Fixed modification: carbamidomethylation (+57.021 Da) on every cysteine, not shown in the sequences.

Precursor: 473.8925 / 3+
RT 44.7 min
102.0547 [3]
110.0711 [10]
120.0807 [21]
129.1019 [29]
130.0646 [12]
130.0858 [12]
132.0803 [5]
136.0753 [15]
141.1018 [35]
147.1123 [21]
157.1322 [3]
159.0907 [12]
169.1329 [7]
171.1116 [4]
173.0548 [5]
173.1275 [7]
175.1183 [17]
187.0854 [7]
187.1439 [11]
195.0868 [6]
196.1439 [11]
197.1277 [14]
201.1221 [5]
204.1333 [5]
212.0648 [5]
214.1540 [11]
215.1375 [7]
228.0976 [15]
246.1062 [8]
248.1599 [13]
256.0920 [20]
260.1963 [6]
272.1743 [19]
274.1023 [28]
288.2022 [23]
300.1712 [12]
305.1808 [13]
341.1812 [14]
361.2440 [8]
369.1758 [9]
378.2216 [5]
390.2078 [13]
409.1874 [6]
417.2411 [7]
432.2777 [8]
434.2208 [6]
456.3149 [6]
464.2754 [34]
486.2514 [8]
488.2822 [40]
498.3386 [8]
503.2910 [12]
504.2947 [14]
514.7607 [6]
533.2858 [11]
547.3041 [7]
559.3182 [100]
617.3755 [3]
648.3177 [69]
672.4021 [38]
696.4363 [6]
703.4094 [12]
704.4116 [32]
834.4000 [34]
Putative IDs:
1. NNYGHWTDALTK [0.90]
Mass error: -1.6 ppm
Intensity explained: 16%
Backbone bonds with an ion: 7 of 11
Protein match: Sodium/potassium-transporting ATPase subunit beta-2 (100120574, A0A7M7G5J6)
Neutral mass: 1418.656 Da
Stretches of unproven order: N1-Y3, H5-T7
What each peak is:
102.0547 [3] <none>
110.0711 [10] <immonium H>
120.0807 [21] <none>
129.1019 [29] <y1-18>
130.0646 [12] <none>
130.0858 [12] <y1-17>
132.0803 [5] <none>
136.0753 [15] <immonium Y>
141.1018 [35] <none>
147.1123 [21] <y1>
157.1322 [3] <none>
159.0907 [12] <immonium W>
169.1329 [7] <none>
171.1116 [4] <none>
173.0548 [5] <none>
173.1275 [7] <none>
175.1183 [17] <none>
187.0854 [7] <none>
187.1439 [11] <none>
195.0868 [6] <none>
196.1439 [11] <none>
197.1277 [14] <none>
201.1221 [5] <none>
204.1333 [5] <none>
212.0648 [5] <b2-17>
214.1540 [11] <none>
215.1375 [7] <none>
228.0976 [15] <none>
246.1062 [8] <none>
248.1599 [13] <y2>
256.0920 [20] <none>
260.1963 [6] <none>
272.1743 [19] <none>
274.1023 [28] <none>
288.2022 [23] <none>
300.1712 [12] <none>
305.1808 [13] <none>
341.1812 [14] <none>
361.2440 [8] <y3>
369.1758 [9] <none>
378.2216 [5] <none>
390.2078 [13] <none>
409.1874 [6] <none>
417.2411 [7] <none>
432.2777 [8] <y4>
434.2208 [6] <none>
456.3149 [6] <none>
464.2754 [34] <none>
486.2514 [8] <y8^2>
488.2822 [40] <none>
498.3386 [8] <none>
503.2910 [12] <none>
504.2947 [14] <none>
514.7607 [6] <y9^2>
533.2858 [11] <none>
547.3041 [7] <y5>
559.3182 [100] <none>
617.3755 [3] <none>
648.3177 [69] <none>
672.4021 [38] <none>
696.4363 [6] <none>
703.4094 [12] <none>
704.4116 [32] <none>
834.4000 [34] <none>
Probably co-isolated: DGTLAAELR [z=2] - 173.0548 -> b2; 175.1183 -> y1; 274.1023 -> b3; 288.2022 -> y2; 417.2411 -> y3; 488.2822 -> y4; 559.3182 -> y5; 672.4021 -> y6

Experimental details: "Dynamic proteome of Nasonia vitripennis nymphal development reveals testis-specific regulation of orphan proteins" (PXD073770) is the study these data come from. The sample is from Nasonia vitripennis. Digest: trypsin. Note that the instrument was Q Exactive HF.